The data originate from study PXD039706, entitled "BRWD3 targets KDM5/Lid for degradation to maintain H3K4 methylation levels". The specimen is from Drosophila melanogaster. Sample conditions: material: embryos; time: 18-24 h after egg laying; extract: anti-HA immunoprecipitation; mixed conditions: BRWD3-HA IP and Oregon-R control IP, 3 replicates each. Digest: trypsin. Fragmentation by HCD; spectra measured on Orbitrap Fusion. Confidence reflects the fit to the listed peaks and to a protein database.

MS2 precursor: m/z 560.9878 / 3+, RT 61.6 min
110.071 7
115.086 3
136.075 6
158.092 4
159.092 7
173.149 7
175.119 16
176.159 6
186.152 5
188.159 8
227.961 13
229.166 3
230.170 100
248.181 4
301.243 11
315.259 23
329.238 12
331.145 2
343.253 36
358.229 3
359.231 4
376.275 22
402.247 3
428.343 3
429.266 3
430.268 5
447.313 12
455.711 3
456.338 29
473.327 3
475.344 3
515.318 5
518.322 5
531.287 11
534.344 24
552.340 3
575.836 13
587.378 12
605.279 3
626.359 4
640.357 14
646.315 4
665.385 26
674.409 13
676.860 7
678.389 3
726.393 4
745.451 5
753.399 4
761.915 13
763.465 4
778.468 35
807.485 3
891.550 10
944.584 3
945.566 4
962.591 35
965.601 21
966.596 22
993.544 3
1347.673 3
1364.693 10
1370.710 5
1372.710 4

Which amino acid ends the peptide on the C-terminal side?
Arginine [R].

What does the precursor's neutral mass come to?
1679.942 Da [(m/z − 1.00728) × 3].

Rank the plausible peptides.
* [TMT6plex]-VWYK[TMT6plex]DELNR - secure, 99%

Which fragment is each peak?
intact tag: 230.170
y1: 175.119
b6^2: 640.357
b5^2: 575.836
b1: 329.238
y4: 531.287
a1: 301.243
imm(W): 159.092
y8^2: 676.860
imm(Y): 136.075
b4^2: 518.322
b2: 515.318
y1-NH3: 158.092
y5: 646.315
y3: 402.247

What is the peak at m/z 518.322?
It is b4^2 at m/z 518.322: the first 4 residues (VWYK), charge 2+.

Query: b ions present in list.
b1, b2, b4, b5 and b6.